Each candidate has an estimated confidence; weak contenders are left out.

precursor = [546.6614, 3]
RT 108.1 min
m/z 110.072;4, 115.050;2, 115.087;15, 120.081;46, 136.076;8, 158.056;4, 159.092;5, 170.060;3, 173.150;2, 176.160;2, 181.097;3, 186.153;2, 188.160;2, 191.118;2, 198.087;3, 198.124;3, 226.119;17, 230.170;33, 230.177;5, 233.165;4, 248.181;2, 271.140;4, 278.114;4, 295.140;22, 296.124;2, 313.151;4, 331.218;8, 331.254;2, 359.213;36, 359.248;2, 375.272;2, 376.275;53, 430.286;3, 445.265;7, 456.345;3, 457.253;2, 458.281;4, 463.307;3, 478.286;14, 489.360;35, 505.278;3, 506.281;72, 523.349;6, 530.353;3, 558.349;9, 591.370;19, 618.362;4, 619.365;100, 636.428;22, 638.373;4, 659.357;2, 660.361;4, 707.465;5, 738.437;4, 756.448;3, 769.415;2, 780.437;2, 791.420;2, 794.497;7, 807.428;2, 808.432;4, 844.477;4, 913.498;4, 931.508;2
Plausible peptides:
1. [TMT6plex]-EFLPQSAFLK[TMT6plex]: near certain, 99%
Mods: a TMT 6/10/11-plex tag on the N-terminus and a TMT 6/10/11-plex tag on K10
Formula: C73[13C]8H126N14[15N]2O19
Calculated mass: 1636.9594 Da
Error: +1.8 ppm
Intensity explained: 77%
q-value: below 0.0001
Precursor neutral mass: 1636.962 Da
Peak annotations: F immonium 120.081, internal PQ-CO 198.124, internal PQ 226.119, cleaved tag 230.170, internal PQS-H2O 295.140, internal PQS 313.151, a1 331.218, b1 359.213, y1-NH3 359.248, y1 376.275, a2 478.286, y2 489.360, b2 506.281, a3 591.370, b3 619.365, y3 636.428, y4 707.465, y5 794.497, b5 844.477, b6-H2O 913.498, b6 931.508

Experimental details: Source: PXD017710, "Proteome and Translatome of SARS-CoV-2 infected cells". Sample species: Homo sapiens. Conditions of this sample: run type: fraction series; material: cells; fraction: 6. The digesting enzyme was trypsin. Mass spectrometer: Q Exactive HF. Fragmentation method: HCD.